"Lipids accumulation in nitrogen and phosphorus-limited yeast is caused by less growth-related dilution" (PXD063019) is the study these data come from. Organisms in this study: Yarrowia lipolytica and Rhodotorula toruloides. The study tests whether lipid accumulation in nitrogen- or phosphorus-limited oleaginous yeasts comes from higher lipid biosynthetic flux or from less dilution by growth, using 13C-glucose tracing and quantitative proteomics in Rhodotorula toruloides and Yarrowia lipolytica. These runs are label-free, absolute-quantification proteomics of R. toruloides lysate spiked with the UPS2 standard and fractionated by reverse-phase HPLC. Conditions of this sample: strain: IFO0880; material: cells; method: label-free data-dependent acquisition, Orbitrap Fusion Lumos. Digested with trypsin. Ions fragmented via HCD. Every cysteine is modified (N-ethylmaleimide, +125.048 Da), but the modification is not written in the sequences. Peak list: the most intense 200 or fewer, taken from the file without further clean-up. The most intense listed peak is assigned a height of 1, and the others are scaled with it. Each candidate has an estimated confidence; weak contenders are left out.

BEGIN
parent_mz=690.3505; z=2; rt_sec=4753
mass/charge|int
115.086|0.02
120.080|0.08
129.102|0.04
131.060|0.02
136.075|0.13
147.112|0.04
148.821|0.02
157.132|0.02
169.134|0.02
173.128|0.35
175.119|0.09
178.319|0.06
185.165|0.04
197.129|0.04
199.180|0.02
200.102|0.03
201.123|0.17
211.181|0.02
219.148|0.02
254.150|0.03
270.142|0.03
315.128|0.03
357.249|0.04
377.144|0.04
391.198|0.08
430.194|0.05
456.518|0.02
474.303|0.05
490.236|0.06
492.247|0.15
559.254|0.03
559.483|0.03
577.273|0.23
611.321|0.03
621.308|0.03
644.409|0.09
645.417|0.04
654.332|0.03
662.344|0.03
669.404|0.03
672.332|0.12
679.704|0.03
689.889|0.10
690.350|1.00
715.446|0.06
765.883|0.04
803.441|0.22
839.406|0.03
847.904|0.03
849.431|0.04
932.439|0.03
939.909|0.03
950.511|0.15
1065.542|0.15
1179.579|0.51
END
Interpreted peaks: 175.119 y1 +R | 490.236 y3 +WE | 950.511 y7 | 1065.542 y8 +D | 1179.579 y9 +N | 201.123 b2 +TV | 430.194 b4 +ND | 803.441 b7 +FLI | 559.254 b5-H2O | 672.332 b6-H2O | 173.128 a2 | 690.350 prec^2 | 377.144 int. NDF | 120.080 F immonium
ID: TVNDFLISWER 99%
Precursor error: -1.2 ppm | Cleavages seen: 6 of 10 | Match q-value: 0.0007 | Residues the ladder does not order: T1-V2, F5-I7, W9-E10